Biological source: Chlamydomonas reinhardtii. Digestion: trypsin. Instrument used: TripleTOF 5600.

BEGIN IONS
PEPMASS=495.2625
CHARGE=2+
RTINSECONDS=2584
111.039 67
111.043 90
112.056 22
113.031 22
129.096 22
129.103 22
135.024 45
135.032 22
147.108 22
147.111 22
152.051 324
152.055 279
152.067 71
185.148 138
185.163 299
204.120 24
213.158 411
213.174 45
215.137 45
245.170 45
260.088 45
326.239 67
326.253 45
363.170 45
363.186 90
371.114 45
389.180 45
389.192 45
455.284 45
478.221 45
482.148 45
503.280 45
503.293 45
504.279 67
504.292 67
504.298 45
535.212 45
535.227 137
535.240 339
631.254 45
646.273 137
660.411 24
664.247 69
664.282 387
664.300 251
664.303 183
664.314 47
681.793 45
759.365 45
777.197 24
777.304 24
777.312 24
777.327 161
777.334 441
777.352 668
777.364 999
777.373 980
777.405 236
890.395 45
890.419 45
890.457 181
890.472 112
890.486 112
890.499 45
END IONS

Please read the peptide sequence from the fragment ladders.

The 2+ precursor ion, m/z 495.2625, has neutral mass 988.510 Da.

y series, read from the C-terminus, beginning at water plus a proton (19.018):
y1 147.111: +128.093 = K
y3 363.186: +216.075 = a gap that fits C + L/I, or D + T, or E + S (order open)
y4 478.221: +115.035 = D
y5 535.240: +57.019 = G
y6 664.282: +129.042 = E
y7 777.364: +113.082 = L/I
y8 890.457: +113.093 = L/I
MH+ exceeds the last y ion by 99.06, corresponding to V

b ladder as read from the N-terminus, with a proton (1.007) as the base:
b2 213.158: +212.151 = a gap that fits L/I + V (order open)
b3 326.239: +113.081 = L/I
b4 455.284: +129.045 = E

Sequence with mass gaps: VLLEGD(216.075 Da)K. L is written for L/I.

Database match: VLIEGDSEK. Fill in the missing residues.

SE weighs 216.075, for the gap of 216.075.
Whole peptide: calculated 988.508 Da, measured 988.510.

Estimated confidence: 0.99
Annotation:
y7+ 777.36
b2+ 213.16
y6+ 664.28
y5+ 535.24
a2+ 185.16
y8+ 890.46
y6-H2O+ 646.27
y3+ 363.19
b3+ 326.24
int. GDS 260.09
y7++ 389.18
b4+ 455.28
y4+ 478.22
y7-H2O+ 759.37
y1-H2O+ 129.10
y1+ 147.11